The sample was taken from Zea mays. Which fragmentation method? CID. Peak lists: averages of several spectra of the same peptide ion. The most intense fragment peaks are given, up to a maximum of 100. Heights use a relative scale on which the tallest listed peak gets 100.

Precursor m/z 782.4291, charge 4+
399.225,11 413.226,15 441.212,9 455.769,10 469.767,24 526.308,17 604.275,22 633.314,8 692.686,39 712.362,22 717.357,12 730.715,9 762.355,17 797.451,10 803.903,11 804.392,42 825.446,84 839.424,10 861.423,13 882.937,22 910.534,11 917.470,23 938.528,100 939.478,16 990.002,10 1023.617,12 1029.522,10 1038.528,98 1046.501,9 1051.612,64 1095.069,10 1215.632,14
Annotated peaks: 399.225 -> internal PTLS | 413.226 -> b8^2 | 441.212 -> y3 | 469.767 -> b9^2 | 526.308 -> b10^2 | 604.275 -> y4 | 633.314 -> internal PTLSAY | 692.686 -> y18^3 | 712.362 -> b7 | 717.357 -> y5 | 797.451 -> a8 | 803.903 -> y13^2 | 804.392 -> y6 | 825.446 -> b8 | 839.424 -> y14^2 | 882.937 -> y15^2 | 910.534 -> a9 | 917.470 -> y7 | 938.528 -> b9 | 939.478 -> y16^2 | 990.002 -> y17^2 | 1023.617 -> a10 | 1029.522 -> y18-H2O^2 | 1038.528 -> y18^2 | 1051.612 -> b10 | 1095.069 -> y19^2 | 1215.632 -> y10
Call: GNRPSLSLLLPTLSAYEVGQLLSIYEHR (99%)
PTMs: none | Elemental formula: C141H228N38O42 | Monoisotopic mass: 3125.6873 Da | Explained intensity: 93% | Bonds covered: 15 of 27 | Source protein: Glucose-6-phosphate isomerase, cytosolic (PHI1, P49105) | Organism: Zea mays | Order not fixed by the main ion series: G1-S7, Y16-V18, G19-L21, E26-R28